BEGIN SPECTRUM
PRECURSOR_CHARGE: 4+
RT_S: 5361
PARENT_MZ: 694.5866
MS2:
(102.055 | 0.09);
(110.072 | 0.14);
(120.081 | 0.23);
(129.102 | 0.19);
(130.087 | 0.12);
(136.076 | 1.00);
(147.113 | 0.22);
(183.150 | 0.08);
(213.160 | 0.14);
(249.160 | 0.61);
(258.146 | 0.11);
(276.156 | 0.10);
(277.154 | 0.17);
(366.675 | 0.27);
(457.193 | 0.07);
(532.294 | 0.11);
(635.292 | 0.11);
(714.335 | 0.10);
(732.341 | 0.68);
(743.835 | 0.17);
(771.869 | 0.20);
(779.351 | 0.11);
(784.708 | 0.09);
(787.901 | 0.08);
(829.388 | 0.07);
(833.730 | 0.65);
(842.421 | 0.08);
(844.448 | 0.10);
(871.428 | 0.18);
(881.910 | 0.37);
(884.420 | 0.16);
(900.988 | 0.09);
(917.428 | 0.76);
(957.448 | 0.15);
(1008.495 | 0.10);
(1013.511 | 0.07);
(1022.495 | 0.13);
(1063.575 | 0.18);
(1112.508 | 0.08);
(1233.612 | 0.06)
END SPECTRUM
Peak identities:
147.113 → y_1
276.156 → y_2
635.292 → y_5
732.341 → y_6
366.675 → y_6(2+)
1013.511 → y_9
771.869 → y_13(2+)
829.388 → y_14(2+)
784.708 → y_19(3+)
833.730 → y_20(3+)
871.428 → y_21(3+)
277.154 → b_2
1233.612 → b_9
881.910 → b_13(2+)
917.428 → b_14(2+)
1022.495 → b_16(2+)
129.102 → y_1-H2O
130.087 → y_1-NH3
258.146 → y_2-H2O
714.335 → y_6-H2O
957.448 → b_15-NH3(2+)
249.160 → a_2
457.193 → internal-PTEE
102.055 → imm E
120.081 → imm F
136.076 → imm Y
Best candidate: YLFYRFLDDEREDAPLPTEEEK
Reliability: secure, 99%
Chemical formula: C126H183N29O42
Calculated mass: 2774.3075 Da
Precursor error: +3.5 ppm
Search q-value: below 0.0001
Protein match: Rap guanine nucleotide exchange factor 4 (Rapgef4, Q9EQZ6)
Protein's organism: Mus musculus
Neutral mass: 2774.317 Da

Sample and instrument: The sample material stems from Mus musculus. The protease here was trypsin. Spectra were acquired by HCD fragmentation; the instrument was Q Exactive HF.